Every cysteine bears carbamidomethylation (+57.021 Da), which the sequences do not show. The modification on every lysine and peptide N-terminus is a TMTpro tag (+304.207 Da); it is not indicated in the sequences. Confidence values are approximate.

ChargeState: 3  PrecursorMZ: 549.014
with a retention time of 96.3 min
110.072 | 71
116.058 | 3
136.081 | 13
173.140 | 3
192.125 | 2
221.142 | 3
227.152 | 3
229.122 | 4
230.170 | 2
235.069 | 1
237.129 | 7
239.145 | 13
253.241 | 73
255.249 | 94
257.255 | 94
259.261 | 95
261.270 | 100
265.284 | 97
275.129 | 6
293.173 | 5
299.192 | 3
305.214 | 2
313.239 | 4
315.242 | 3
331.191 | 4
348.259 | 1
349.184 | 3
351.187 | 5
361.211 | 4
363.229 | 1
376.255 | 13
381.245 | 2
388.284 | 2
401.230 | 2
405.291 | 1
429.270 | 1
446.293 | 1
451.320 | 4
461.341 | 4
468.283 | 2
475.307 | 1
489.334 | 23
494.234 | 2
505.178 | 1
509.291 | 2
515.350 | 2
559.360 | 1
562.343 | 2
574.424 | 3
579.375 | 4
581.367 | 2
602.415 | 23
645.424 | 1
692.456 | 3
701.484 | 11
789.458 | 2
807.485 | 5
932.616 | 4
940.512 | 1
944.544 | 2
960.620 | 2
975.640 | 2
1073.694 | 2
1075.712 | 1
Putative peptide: ALLVHDLQK
Match confidence: 0.99
Modified residues: only the fixed ones
Elemental formula: C63[13C]14H131N15[15N]4O19
Share of listed intensity explained: 20%
Bond coverage: 8 of 8
Precursor neutral mass: 1644.020 Da
Residues whose order the peaks leave open: none
Fragment ions: immonium H = 110.072, cleaved tag = 305.214, a1 = 348.259, b1 = 376.255, y1 = 451.320, a2 = 461.341, b6-H2O^2+ = 468.283, b2 = 489.334, y2-NH3 = 562.343, a3 = 574.424, y2 = 579.375, b3 = 602.415, y3 = 692.456, b4 = 701.484, y4 = 807.485, y5 = 944.544

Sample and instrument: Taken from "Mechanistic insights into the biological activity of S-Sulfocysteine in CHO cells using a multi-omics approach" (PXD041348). Species of origin: Cricetulus griseus. Experimental condition: run type: fraction series; strain: CHO-K1 GS; material: cells; extract: tryptic peptides, high pH reversed-phase fraction; fraction: fraction 4. The proteins were cleaved with trypsin. MS used: timsTOF Pro.